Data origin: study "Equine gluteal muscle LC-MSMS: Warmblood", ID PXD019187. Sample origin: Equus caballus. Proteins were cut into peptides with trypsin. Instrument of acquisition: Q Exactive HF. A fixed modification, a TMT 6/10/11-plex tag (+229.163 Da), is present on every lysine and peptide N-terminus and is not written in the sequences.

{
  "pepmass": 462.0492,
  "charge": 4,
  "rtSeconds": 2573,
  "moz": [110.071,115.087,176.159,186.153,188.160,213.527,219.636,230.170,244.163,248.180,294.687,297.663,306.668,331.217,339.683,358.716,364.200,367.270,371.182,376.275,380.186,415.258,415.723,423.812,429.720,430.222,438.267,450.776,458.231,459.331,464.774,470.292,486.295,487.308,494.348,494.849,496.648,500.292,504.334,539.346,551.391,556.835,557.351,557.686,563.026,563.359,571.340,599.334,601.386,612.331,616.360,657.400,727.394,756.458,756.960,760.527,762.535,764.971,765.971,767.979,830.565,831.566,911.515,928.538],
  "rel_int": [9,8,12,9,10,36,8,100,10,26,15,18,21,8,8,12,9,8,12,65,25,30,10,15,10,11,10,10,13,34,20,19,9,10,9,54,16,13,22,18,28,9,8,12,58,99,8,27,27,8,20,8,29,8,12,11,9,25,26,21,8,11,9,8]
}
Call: TREQLAALKK (prob. 0.99)
PTMs: only the fixed ones
Elemental formula: C74[13C]12H152N19[15N]3O21
Calculated monoisotopic mass: 1844.1816 Da
Precursor error: -7.5 ppm
Matched intensity: 39%
Backbone bonds with an ion: 9 of 9
Protein: ATPase inhibitor, mitochondrial (ATP5IF1, F6ZXT0)
Location: 63-72
Species: Equus caballus
Stretches of unproven order: none
Annotated peaks:
- 230.170: cleaved tag
- 376.275: y1
- 494.849: y5^2
- 459.331: y4^2
- 727.394: b4-NH3
- 551.391: y6^2
- 599.334: b3-NH3
- 616.360: b3
- 464.774: b6^2
- 470.292: b2-NH3
- 423.812: y3^2
- 500.292: b7^2
- 244.163: b2^2
- 364.200: b4-NH3^2
- 911.515: b6-NH3
- 556.835: b8^2
- 367.270: y2^2
- 928.538: b6
- 331.217: b1